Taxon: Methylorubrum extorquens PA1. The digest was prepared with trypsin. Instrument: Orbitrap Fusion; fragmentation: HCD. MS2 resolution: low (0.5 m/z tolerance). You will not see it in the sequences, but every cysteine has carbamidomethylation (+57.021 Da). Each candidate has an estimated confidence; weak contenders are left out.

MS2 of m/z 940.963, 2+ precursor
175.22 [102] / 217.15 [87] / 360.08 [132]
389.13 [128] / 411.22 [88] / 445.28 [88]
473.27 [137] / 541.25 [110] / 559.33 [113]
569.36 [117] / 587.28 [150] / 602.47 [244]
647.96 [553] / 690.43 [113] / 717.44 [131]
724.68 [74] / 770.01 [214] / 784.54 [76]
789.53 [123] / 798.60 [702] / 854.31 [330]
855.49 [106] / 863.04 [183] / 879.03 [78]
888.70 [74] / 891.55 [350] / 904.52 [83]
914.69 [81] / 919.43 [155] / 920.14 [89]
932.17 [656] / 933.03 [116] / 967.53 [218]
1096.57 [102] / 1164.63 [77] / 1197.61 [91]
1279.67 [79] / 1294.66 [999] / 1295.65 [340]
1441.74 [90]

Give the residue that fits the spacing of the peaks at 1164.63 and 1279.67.
A gap of 115.04 fits aspartate (D), residue mass 115.03.

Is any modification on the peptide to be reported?
The answer is no.

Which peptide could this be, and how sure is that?
VGEGPFPTELHDEIGQR (0.99)

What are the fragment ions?
y_1: 175.22
y_3: 360.08
y_4: 473.27
a_6: 559.33
b_6-H2O: 569.36
b_6: 587.28
y_5: 602.47
y_11^2+: 647.96
y_6: 717.44
y_13^2+: 770.01
y_14-H2O^2+: 789.53
y_14^2+: 798.60
y_7: 854.31
y_7 M+1: 855.49
y_15^2+: 863.04
y_16^2+: 891.55
b_9: 914.69
p-H2O^2+: 932.17
y_8: 967.53
y_9: 1096.57
b_11: 1164.63
y_10: 1197.61
b_12: 1279.67
y_11: 1294.66
y_11 M+1: 1295.65
y_12: 1441.74

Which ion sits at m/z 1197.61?
Peak at m/z 1197.61, assigned y_10: the last 10 residues (TELHDEIGQR), charge 1+.

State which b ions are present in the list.
b6, b9, b11 and b12.

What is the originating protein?
Adenylosuccinate synthetase (purA, B7L289), residues 273 to 289.